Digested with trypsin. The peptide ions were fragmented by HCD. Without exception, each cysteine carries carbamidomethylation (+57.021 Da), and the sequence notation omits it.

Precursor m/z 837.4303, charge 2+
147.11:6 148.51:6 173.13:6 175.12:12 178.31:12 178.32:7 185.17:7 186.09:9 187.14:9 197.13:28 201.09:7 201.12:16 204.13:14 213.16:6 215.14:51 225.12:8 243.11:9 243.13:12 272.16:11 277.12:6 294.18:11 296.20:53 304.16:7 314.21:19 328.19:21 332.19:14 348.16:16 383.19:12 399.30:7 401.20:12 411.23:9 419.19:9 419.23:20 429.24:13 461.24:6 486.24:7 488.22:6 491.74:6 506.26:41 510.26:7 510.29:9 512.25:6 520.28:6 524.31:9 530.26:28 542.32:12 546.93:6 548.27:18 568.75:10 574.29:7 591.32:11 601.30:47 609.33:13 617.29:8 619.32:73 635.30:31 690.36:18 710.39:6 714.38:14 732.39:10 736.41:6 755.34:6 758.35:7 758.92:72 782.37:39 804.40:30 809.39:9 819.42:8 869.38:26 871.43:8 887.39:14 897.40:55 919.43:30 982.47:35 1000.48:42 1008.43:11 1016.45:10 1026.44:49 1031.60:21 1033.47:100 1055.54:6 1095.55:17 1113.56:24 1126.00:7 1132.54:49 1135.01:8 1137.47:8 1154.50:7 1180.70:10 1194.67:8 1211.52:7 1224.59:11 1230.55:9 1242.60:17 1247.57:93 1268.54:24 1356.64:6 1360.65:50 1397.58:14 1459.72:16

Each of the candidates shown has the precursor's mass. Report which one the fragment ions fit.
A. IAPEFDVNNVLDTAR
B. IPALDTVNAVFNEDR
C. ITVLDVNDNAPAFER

Answer: C
For the b and y ions, the match counts are 3 for A, 3 for B and 15 for C.

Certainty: very high
Peak identities: {"1033.47": "y9", "1247.57": "y11", "619.32": "y5", "296.20": "b3-H2O", "215.14": "b2", "1360.65": "y12", "1132.54": "y10", "919.43": "y8", "804.40": "y7", "197.13": "b2-H2O", "328.19": "int. VLD", "314.21": "b3", "690.36": "y6", "1459.72": "y13", "348.16": "int. AFE", "429.24": "int. TVLD", "175.12": "y1", "542.32": "b5", "1016.45": "y9-NH3", "187.14": "a2", "1230.55": "y11-NH3", "524.31": "b5-H2O", "304.16": "y2", "1055.54": "b10"}